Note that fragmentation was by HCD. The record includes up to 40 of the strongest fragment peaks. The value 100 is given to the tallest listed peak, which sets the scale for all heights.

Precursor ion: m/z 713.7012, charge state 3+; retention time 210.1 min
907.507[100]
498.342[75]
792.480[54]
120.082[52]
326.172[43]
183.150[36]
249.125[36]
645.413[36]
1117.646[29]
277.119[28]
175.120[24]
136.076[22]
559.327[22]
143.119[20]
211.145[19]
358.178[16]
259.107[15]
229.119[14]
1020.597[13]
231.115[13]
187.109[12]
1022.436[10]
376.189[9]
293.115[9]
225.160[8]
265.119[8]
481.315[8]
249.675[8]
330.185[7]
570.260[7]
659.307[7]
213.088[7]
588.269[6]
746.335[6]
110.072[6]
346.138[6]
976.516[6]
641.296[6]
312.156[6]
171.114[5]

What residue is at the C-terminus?
Arginine (R)

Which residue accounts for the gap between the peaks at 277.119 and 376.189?
Observed 99.070, residue mass 99.068, matched to valine (V).

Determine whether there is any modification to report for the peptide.
No, nothing to report.

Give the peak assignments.
175.120 (y1 +R) | 498.342 (y4 +PIL) | 249.675 (y4^2) | 645.413 (y5 +F) | 792.480 (y6 +F) | 907.507 (y7 +D) | 1020.597 (y8 +L) | 1117.646 (y9 +P) | 559.327 (y9^2) | 277.119 (b2 +EF) | 376.189 (b3 +V) | 481.315 (y4-NH3) | 259.107 (b2-H2O) | 358.178 (b3-H2O) | 588.269 (b5-H2O) | 659.307 (b6-H2O) | 746.335 (b7-H2O) | 249.125 (a2) | 183.150 (internal PL-CO) | 211.145 (internal PL) | 229.119 (internal VE) | 326.172 (internal PLD) | 346.138 (internal SSGN) | 120.082 (immonium F)

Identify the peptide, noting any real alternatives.
EFVETASSGNPLDFFPILR (firm, 99%)

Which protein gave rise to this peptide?
Cytochrome P450 1A2 (CYP1A2, P05177), residues 225 to 243.